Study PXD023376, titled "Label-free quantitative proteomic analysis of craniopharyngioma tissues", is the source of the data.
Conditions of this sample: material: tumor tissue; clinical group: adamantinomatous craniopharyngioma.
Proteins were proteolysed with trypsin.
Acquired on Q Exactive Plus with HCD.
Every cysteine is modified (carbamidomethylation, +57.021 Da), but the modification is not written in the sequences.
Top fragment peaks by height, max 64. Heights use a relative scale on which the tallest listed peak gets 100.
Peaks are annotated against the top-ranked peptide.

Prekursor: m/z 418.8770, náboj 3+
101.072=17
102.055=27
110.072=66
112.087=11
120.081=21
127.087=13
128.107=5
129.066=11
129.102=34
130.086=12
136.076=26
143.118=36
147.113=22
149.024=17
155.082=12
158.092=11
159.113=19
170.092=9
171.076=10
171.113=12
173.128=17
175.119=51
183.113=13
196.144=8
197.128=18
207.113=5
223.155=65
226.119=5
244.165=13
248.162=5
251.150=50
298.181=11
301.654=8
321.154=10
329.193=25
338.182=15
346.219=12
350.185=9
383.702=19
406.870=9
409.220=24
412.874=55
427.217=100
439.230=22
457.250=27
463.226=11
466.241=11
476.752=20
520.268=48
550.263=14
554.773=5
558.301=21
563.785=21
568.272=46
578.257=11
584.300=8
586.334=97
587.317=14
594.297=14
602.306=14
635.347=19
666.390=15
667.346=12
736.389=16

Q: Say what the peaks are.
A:
* 101.072 = a1
* 112.087 = immonium R-17
* 120.081 = immonium F
* 158.092 = y1-17
* 175.119 = y1
* 301.654 = y6-17^2+
* 383.702 = y7^2+
* 412.874 = parent-18^3+
* 427.217 = y8^2+
* 463.226 = y5
* 476.752 = y9^2+
* 520.268 = y10^2+
* 554.773 = y11-18^2+
* 563.785 = y11^2+
* 602.306 = y6-17

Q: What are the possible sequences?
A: QSSVSFRSGGSR - confident

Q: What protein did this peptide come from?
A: Keratin, type II cytoskeletal 5 (KRT5, P13647), residues 4 to 15.

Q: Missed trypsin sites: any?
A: Total missed: 1 (after R7).